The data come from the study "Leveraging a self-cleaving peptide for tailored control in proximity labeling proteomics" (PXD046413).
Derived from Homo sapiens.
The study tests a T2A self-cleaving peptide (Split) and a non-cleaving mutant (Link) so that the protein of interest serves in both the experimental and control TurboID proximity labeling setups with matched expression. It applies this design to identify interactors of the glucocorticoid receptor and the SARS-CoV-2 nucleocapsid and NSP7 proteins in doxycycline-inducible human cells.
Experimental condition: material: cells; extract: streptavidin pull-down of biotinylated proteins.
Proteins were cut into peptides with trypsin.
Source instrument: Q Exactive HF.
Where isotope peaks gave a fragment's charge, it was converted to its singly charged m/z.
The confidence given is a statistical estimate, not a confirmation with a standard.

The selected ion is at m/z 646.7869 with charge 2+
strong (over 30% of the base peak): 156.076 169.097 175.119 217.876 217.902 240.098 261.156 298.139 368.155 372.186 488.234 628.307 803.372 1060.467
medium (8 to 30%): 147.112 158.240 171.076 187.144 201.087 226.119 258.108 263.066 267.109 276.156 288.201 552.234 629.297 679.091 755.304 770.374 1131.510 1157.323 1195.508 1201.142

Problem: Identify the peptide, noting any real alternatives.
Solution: PAEQSLDM(ox)EEK
Estimated confidence: 0.99

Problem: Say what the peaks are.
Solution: y1 147.112; b2 169.097; y2 276.156; b3 298.139; y4-CH4SO 488.234; y4 552.234; y7-CH4SO 803.372; y10-CH4SO 1131.510; y10 1195.508

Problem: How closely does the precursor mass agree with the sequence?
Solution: From the calculated m/z, 646.7874, an error of -0.7 ppm follows.